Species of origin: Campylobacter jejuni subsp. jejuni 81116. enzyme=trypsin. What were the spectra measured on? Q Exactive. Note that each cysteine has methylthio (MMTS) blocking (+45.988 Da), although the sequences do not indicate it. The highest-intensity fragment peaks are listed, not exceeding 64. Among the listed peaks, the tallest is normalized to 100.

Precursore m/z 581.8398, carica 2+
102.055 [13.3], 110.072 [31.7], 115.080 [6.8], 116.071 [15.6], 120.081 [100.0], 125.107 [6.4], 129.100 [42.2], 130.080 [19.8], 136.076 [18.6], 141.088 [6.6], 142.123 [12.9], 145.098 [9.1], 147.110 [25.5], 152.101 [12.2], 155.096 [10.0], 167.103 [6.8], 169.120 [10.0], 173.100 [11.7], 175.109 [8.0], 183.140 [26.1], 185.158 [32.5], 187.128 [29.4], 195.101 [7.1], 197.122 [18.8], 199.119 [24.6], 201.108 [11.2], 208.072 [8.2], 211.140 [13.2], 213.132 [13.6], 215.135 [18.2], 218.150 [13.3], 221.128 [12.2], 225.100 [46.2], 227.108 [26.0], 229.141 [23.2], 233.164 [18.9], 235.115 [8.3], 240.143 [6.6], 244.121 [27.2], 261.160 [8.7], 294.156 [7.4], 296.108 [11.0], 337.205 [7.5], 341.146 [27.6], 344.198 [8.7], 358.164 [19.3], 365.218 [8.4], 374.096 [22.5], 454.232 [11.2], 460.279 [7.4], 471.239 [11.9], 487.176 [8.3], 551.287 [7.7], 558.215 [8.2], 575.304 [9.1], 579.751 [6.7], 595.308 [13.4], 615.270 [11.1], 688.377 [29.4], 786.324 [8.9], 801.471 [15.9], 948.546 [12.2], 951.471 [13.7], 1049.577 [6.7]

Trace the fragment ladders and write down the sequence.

Neutral mass 1161.665 Da (precursor m/z 581.8398, 2+).

Starting from water plus a proton (19.018), the y series reads from the C-terminus:
y2 218.150: +199.132 = a mass that would fit A + K
y4 460.279: +242.129 = a mass that would fit E + L/I, or K + N
y5 575.304: +115.025 = D
y6 688.377: +113.073 = L/I
y7 801.471: +113.094 = L/I
y8 948.546: +147.075 = F
y9 1049.577: +101.031 = T
What remains between the final y ion and the whole peptide (MH+)? 113.10 = L/I

What the steps support is LTFLLD{242.129}{199.132}; they leave the rest open. L stands for leucine or isoleucine, which have the same mass.

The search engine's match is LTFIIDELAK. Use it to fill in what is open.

242.129: EL, 242.127 by calculation
199.132: AK, 199.132 by calculation
Peptide mass: 1161.665 Da (calculated).

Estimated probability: 99%
Fragment annotation: {"imm(E)": 102.055, "imm(F)": 120.081, "b(2)": 215.135, "y(2)": 218.150, "b(3)-H2O": 344.198, "y(4)": 460.279, "y(5)": 575.304, "y(6)": 688.377, "y(7)": 801.471, "y(8)": 948.546, "y(9)": 1049.577}